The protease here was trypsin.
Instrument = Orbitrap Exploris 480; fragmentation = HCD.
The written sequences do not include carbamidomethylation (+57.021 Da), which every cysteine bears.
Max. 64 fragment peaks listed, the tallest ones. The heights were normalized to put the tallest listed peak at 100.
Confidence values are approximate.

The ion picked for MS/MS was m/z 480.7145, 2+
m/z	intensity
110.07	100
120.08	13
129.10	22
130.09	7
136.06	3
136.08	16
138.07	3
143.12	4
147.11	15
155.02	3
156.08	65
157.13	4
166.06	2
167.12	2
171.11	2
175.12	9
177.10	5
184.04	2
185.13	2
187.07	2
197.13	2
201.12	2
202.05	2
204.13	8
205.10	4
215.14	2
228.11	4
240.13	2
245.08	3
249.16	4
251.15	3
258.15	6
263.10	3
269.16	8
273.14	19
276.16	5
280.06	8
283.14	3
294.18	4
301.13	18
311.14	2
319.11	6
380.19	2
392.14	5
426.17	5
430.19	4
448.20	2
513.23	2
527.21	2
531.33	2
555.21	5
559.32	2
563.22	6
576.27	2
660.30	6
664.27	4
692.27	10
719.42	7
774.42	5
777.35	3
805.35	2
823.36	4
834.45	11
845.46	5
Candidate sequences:
#1 HYFDEIH	99%
Error: +0.7 ppm; Intensity explained: 64%; Order not fixed by the main ion series: none
Labelled peaks: 110.07: immonium H, 120.08: immonium F, 136.08: immonium Y, 138.07: y1-18, 156.08: y1, 245.08: internal-DE, 251.15: y2-18, 263.10: internal-FD, 269.16: y2, 273.14: a2, 283.14: internal-YF-28, 301.13: b2, 311.14: internal-YF, 380.19: y3-18, 392.14: internal-FDE, 426.17: internal-YFD, 430.19: b3-18, 448.20: b3, 513.23: y4, 555.21: internal-YFDE, 563.22: b4, 660.30: y5, 664.27: a5, 692.27: b5, 777.35: a6, 805.35: b6, 823.36: y6